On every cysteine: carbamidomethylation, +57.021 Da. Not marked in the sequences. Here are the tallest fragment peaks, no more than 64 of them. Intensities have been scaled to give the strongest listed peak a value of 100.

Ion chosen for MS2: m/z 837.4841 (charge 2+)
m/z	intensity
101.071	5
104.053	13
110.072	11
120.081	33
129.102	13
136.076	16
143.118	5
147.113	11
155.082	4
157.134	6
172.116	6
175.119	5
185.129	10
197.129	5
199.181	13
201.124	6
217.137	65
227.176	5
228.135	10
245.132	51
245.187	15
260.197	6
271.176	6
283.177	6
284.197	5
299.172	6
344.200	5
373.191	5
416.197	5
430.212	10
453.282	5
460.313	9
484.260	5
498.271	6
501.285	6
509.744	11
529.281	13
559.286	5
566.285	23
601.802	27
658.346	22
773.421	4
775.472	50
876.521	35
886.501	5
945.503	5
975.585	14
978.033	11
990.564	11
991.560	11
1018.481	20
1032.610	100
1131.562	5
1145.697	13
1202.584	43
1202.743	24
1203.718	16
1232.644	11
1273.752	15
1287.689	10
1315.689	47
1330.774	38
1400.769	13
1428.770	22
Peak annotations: 147.113 [y1 +K]; 260.197 [y2 +L]; 460.313 [y4 +SI]; 775.472 [y7 +PFA]; 876.521 [y8 +T]; 975.585 [y9 +V]; 1032.610 [y10 +G]; 1145.697 [y11 +I]; 1273.752 [y13 +AG]; 1330.774 [y14 +G]; 245.132 [b2 +ML]; 344.200 [b3 +V]; 529.281 [b6 +GAG]; 129.102 [y1-H2O]; 217.137 [a2]; 501.285 [a6]; 199.181 [IL-CO internal]; 201.124 [VT internal]; 227.176 [IL internal]; 228.135 [VGA internal]; 299.172 [GAGI internal]; 104.053 [imm M]; 120.081 [imm F]
Best hit: MLVGAGIGVTPFASILK - 0.90
Elemental formula: C78H132N18O20S
Monoisotopic mass: 1672.9586 Da
Bonds covered: 11 of 16
Protein: NADPH oxidase 2 (CYBB, P04839)
Organism: Homo sapiens
Observed mass: 1672.954 Da
Order not shown by the fragments: M1-L2, A5-G6, P11-A13, S14-I15

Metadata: Sampled organism(s): Homo sapiens. Conditions of this sample: material: stimulated saliva; extract: LysC and trypsin digest; method: nano-LC C18 reversed phase, Q Exactive HF, top12 DDA HCD. Fragmentation technique: HCD.